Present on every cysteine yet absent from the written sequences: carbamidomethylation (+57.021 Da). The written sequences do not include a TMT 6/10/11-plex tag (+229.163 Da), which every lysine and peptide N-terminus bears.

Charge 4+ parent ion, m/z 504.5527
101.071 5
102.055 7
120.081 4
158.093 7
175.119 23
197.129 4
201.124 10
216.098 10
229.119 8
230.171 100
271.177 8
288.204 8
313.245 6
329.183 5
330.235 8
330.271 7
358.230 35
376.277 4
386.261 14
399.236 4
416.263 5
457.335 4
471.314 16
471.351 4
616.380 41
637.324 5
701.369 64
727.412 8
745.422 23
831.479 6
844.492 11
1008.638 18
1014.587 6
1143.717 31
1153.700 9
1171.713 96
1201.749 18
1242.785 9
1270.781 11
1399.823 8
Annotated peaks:
* 175.119 = y1 +R
* 288.204 = y2 +L
* 416.263 = y3 +Q
* 616.380 = y5 +LS
* 745.422 = y6 +E
* 844.492 = y7 +V
* 1201.749 = y8 +K
* 358.230 = b1 +Q
* 471.314 = b2 +L
* 701.369 = b4 +DD
* 1171.713 = b6 +LK
* 1270.781 = b7 +V
* 1399.823 = b8 +E
* 158.093 = y1-NH3
* 271.177 = y2-NH3
* 399.236 = y3-NH3
* 727.412 = y6-H2O
* 1153.700 = b6-H2O
* 330.235 = a1
* 1143.717 = a6
* 1242.785 = a7
* 201.124 = LS internal
* 216.098 = SQ internal
* 229.119 = LD internal
* 329.183 = LSQ internal
* 457.335 = KV internal
* 471.351 = LK internal
* 101.071 = imm(Q)
* 102.055 = imm(E)
* 230.171 = whole tag
What it could be:
- QLDDLKVELSQLR (prob. 0.99)
Mods: only the fixed ones; Elemental formula: C83[13C]8H157N21[15N]2O27; Precursor error: -0.6 ppm; Explained intensity: 89%; Bonds covered: 10 of 12; Source protein: Large ribosomal subunit protein uL29 (RPL35, P42766); Protein's organism: Homo sapiens; Precursor neutral mass: 2014.182 Da; Residues the ladder does not order: L9-S10

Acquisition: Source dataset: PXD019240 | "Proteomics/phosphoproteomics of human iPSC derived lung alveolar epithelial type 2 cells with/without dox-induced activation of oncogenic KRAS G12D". The sample was obtained from Homo sapiens. Experimental condition: strain: iPSC line with NKX2-1 GFP and SFTPC tdTomato reporters; material: iPSC-derived alveolar epithelial type 2 cells; genotype: doxycycline-inducible KRAS G12D in AAVS1; extract: whole proteome; tmt mix: doxycycline vs vehicle. The proteins underwent trypsin digestion. The peptides were measured on Q Exactive HF-X. Fragment peaks have been charge-reduced to 1+ wherever their charge could be determined.